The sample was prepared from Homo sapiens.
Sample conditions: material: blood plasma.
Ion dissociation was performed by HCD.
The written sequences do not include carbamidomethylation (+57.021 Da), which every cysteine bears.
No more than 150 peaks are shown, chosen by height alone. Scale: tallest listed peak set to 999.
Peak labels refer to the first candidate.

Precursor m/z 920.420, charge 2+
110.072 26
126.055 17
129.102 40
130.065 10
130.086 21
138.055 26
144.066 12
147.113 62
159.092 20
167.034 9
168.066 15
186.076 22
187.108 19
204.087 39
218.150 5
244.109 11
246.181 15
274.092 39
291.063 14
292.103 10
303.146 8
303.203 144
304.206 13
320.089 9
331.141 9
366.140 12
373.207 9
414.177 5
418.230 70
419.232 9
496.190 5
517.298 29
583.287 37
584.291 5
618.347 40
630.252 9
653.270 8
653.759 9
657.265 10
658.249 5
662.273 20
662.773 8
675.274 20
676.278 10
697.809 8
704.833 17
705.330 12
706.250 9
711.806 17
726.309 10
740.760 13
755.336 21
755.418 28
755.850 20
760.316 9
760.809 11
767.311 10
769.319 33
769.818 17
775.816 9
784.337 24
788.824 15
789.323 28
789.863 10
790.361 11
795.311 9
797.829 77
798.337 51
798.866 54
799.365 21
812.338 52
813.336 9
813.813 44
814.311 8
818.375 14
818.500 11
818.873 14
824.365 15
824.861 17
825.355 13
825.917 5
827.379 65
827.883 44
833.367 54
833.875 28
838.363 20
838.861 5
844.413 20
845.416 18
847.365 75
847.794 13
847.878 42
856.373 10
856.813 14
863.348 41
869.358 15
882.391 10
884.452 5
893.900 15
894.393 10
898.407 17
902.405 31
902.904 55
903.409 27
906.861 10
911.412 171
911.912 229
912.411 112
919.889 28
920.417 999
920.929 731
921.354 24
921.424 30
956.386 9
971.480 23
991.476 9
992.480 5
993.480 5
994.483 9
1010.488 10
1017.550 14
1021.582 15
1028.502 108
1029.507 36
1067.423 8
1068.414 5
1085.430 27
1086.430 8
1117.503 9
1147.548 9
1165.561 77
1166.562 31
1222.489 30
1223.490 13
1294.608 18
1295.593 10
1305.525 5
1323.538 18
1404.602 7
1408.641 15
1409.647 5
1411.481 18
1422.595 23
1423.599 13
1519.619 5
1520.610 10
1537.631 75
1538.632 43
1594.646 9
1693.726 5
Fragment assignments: 147.113 (y1 +K), 246.181 (y2 +V), 303.203 (y3 +G), 418.230 (y4 +D), 517.298 (y5 +V), 618.347 (y6 +T), 884.452 (y8 +EH), 971.480 (y9 +S), 1028.502 (y10 +G), 1165.561 (y11 +H), 583.287 (y11^2+), 1294.608 (y12 +E), 1408.641 (y13 +N), 704.833 (y13^2+), 798.866 (y15^2+ +ST), 827.379 (y16^2+ +G), 244.109 (b2 +WG), 331.141 (b3 +S), 675.274 (b6 +TNE), 812.338 (b7 +H), 869.358 (b8 +G), 956.386 (b9 +S), 1085.430 (b10 +E), 1222.489 (b11 +H), 1323.538 (b12 +T), 662.273 (b12^2+), 1422.595 (b13 +V), 711.806 (b13^2+), 1537.631 (b14 +D), 769.319 (b14^2+), 1594.646 (b15 +G), 797.829 (b15^2+), 1693.726 (b16 +V), 847.365 (b16^2+), 129.102 (y1-H2O), 130.086 (y1-NH3), 1010.488 (y10-H2O), 1147.548 (y11-H2O), 789.863 (y15-H2O^2+), 790.361 (y15-NH3^2+), 818.375 (y16-H2O^2+), 414.177 (b4-H2O), 657.265 (b6-H2O), 658.249 (b6-NH3), 795.311 (b7-NH3), 1067.423 (b10-H2O), 1305.525 (b12-H2O), 653.270 (b12-H2O^2+), 653.759 (b12-NH3^2+), 1404.602 (b13-H2O), 1519.619 (b14-H2O), 1520.610 (b14-NH3), 760.316 (b14-H2O^2+), 760.809 (b14-NH3^2+), 788.824 (b15-H2O^2+), 789.323 (b15-NH3^2+), 838.363 (b16-H2O^2+), 303.146 (a3), 784.337 (a7), 911.412 (parent-H2O^2+), 911.912 (parent-NH3^2+), 920.417 (parent^2+), 110.072 (H immonium), 159.092 (W immonium), 304.206 (y3 M+1), 419.232 (y4 M+1), 662.773 (b12^2+ M+1), 676.278 (b6 M+1), 705.330 (y13^2+ M+1), 769.818 (b14^2+ M+1), 798.337 (b15^2+ M+1), 799.365 (y15^2+ M+1), 813.336 (b7 M+1), 818.873 (y16-H2O^2+ M+1), 827.883 (y16^2+ M+1), 838.861 (b16-H2O^2+ M+1), 912.411 (parent-NH3^2+ M+1), 1029.507 (y10 M+1), 1086.430 (b10 M+1), 1166.562 (y11 M+1), 1223.490 (b11 M+1), 1409.647 (y13 M+1), 1423.599 (b13 M+1), 1538.632 (b14 M+1)
Suggested sequence: WGSTNEHGSEHTVDGVK
Confidence in the match: confident
PTMs: none; Protein: Carbonic anhydrase 1 (CA1, P00915); Organism: Homo sapiens